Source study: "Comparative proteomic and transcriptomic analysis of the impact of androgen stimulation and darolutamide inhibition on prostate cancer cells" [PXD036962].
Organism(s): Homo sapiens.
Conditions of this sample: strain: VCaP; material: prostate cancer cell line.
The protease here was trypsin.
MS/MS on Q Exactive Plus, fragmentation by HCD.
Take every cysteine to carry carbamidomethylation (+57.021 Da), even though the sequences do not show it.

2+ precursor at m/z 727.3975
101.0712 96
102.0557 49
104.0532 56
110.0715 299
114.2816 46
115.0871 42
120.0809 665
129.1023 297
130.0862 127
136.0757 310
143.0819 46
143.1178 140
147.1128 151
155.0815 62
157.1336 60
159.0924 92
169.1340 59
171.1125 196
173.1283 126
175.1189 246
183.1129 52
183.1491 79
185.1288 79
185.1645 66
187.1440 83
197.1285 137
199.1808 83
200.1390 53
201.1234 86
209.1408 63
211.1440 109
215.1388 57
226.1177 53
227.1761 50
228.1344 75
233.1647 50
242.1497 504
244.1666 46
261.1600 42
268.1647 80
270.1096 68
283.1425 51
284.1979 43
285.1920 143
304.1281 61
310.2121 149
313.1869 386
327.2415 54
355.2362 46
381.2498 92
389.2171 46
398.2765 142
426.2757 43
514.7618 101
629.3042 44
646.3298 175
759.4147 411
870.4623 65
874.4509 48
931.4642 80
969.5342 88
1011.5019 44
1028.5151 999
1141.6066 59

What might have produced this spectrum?
GLAALPGDLPSWTR
P(correct): 99%

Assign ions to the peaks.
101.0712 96 n/a
102.0557 49 n/a
104.0532 56 n/a
110.0715 299 n/a
114.2816 46 n/a
115.0871 42 internal-AA-CO
120.0809 665 n/a
129.1023 297 n/a
130.0862 127 n/a
136.0757 310 n/a
143.0819 46 internal-AA
143.1178 140 a2
147.1128 151 n/a
155.0815 62 internal-PG
157.1336 60 internal-LA-CO
159.0924 92 imm(W)
169.1340 59 n/a
171.1125 196 b2
173.1283 126 n/a
175.1189 246 y1
183.1129 52 n/a
183.1491 79 internal-LP-CO
185.1288 79 internal-LA
185.1645 66 n/a
187.1440 83 n/a
197.1285 137 n/a
199.1808 83 n/a
200.1390 53 n/a
201.1234 86 n/a
209.1408 63 n/a
211.1440 109 internal-LP
215.1388 57 n/a
226.1177 53 n/a
227.1761 50 n/a
228.1344 75 n/a
233.1647 50 n/a
242.1497 504 b3
244.1666 46 n/a
261.1600 42 n/a
268.1647 80 internal-LPG
270.1096 68 internal-PGD
283.1425 51 n/a
284.1979 43 n/a
285.1920 143 a4
304.1281 61 n/a
310.2121 149 n/a
313.1869 386 b4
327.2415 54 n/a
355.2362 46 n/a
381.2498 92 n/a
389.2171 46 n/a
398.2765 142 a5
426.2757 43 b5
514.7618 101 y9^2+
629.3042 44 y5-NH3
646.3298 175 y5
759.4147 411 y6
870.4623 65 n/a
874.4509 48 n/a
931.4642 80 y8
969.5342 88 n/a
1011.5019 44 n/a
1028.5151 999 y9
1141.6066 59 y10